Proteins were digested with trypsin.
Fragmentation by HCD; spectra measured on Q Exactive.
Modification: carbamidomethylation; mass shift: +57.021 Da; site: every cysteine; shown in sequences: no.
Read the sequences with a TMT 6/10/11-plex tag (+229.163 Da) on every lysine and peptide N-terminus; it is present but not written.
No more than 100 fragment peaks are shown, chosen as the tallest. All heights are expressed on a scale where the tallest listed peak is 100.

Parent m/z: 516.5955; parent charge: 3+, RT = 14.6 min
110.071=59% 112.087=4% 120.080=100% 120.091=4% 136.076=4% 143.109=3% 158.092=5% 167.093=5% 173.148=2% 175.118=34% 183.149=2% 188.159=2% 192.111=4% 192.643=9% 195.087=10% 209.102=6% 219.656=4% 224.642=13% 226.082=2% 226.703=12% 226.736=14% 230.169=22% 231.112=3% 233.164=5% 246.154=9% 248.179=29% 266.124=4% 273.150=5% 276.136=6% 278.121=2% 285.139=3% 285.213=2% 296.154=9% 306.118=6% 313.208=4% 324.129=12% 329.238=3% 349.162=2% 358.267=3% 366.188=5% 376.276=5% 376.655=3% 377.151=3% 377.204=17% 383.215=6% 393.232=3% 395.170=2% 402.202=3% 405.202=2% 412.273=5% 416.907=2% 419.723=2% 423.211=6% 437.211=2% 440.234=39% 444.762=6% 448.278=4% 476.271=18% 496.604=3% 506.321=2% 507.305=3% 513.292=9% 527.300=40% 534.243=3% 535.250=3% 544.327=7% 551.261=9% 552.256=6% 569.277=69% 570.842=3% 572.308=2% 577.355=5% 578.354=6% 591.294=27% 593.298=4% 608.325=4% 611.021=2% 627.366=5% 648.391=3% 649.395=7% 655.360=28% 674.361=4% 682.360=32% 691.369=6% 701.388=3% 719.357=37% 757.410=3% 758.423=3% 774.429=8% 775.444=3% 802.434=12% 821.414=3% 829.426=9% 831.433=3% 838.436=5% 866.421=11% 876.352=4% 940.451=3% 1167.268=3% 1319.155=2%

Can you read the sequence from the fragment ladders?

Precursor (3+) at m/z 516.5955: neutral mass 1546.765 Da.

y fragments, read from the C-terminus, starting with one water and one proton (19.018):
y1 175.118: +156.100 = R
y2 246.154: +71.036 = A
y3 383.215: +137.061 = H
y4 440.234: +57.019 = G
y5 569.277: +129.043 = E
y6 682.360: +113.083 = L/I
y7 829.426: +147.066 = F
What remains between the final y ion and the whole peptide (MH+)? 718.35 = residues not identified by this step

b ions read from the N-terminal end; the starting point is a proton (1.007):
b1 377.204: +376.197 = M(+15.99) with the terminal +229.16
b2 476.271: +99.067 = V
b3 591.294: +115.023 = D
b4 719.357: +128.063 = Q
b5 866.421: +147.064 = F

We match the spectrum to M(ox)VDQFIEGHAR, calculated mass 1546.777 Da. The ladders do not distinguish L from I.

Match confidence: 99%
Marked peaks:
imm(H) 110.071
imm(R-NH3) 112.087
imm(F) 120.080
y1-NH3 158.092
internal-GH-CO 167.093
y1 175.118
y3²⁺ 192.111
internal-GH 195.087
internal-HA 209.102
intact tag 230.169
y2 246.154
internal-GHA 266.124
y5-H2O²⁺ 276.136
y5²⁺ 285.139
internal-EGH-H2O 306.118
internal-EGH 324.129
y3-NH3 366.188
b1 377.204
y3 383.215
internal-EGHA 395.170
b2-CH4SO 412.273
y4-NH3 423.211
internal-IEGH 437.211
y4 440.234
a2 448.278
b2 476.271
b3-CH4SO 527.300
y5-H2O 551.261
y5-H2O isotope 552.256
y5 569.277
b3 591.294
b4-CH4SO 655.360
y6 682.360
a4 691.369
b4 719.357
b5-CH4SO 802.434
y7 829.426
a5 838.436
b5 866.421
y8-NH3 940.451